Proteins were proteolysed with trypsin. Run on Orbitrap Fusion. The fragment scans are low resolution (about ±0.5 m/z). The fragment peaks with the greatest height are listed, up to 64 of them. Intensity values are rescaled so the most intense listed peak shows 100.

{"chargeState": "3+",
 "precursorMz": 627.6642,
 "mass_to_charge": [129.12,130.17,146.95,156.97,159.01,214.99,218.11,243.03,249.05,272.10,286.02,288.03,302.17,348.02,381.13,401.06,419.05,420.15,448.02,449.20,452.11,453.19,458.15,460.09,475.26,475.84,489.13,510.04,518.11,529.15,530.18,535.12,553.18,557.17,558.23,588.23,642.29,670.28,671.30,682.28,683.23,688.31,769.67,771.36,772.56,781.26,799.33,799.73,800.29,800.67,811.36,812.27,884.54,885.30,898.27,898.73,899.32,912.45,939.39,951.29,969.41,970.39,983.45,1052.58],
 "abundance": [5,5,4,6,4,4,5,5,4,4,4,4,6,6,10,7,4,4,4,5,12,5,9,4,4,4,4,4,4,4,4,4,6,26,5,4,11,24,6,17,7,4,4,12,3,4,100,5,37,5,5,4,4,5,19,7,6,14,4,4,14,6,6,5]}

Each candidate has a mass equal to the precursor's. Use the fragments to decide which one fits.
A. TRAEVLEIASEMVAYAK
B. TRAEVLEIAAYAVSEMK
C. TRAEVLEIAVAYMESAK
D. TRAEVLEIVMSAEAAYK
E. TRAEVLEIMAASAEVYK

Answer: A
Ion types: b and y; matched: 16 for A, 11 for B, 12 for C, 11 for D and 11 for E.

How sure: 0.99
Ion assignments:
b7+ 799.33
b5+ 557.17
b6+ 670.28
y8+ 898.27
y6+ 682.28
b8+ 912.45
y9+ 969.41
y4+ 452.11
a7+ 771.36
a6+ 642.29
y3+ 381.13
b4+ 458.15
y6+ 13C 683.23
y9+ 13C 970.39
b6+ 13C 671.30
b9+ 983.45
y7+ 811.36
y2+ 218.11
b5+ 13C 558.23
y4+ 13C 453.19
y1+ 146.95